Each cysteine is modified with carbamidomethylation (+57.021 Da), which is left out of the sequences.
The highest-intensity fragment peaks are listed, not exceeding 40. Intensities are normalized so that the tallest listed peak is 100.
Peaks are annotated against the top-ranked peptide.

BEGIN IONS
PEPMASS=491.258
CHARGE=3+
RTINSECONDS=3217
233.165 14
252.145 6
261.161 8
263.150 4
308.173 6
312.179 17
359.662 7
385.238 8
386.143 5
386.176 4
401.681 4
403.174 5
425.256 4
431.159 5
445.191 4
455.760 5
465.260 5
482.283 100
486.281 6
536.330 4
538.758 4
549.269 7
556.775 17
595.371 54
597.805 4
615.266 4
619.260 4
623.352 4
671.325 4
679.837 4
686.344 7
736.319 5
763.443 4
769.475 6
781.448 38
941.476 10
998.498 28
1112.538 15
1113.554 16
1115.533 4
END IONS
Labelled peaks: 312.179 (y2) | 425.256 (y3) | 482.283 (y4) | 595.371 (y5) | 781.448 (y6) | 941.476 (y7) | 998.498 (y8) | 1112.538 (y9) | 556.775 (y9²⁺) | 679.837 (y11²⁺) | 261.161 (b2) | 465.260 (y4-NH3) | 597.805 (y10-NH3²⁺) | 671.325 (y11-NH3²⁺) | 233.165 (a2) | 308.173 (internal-GIH)
Best hit: IFVNGCWIGIHR
Posterior probability: 0.99
Elemental formula: C68H102N20O15S
Theoretical neutral mass: 1470.7554 Da
Matched intensity: 71%

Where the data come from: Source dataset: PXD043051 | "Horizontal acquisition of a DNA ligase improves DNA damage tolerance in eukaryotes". The sample was prepared from Adineta vaga. The digest was prepared with trypsin. The mass spectrometer used for acquisition was timsTOF Pro.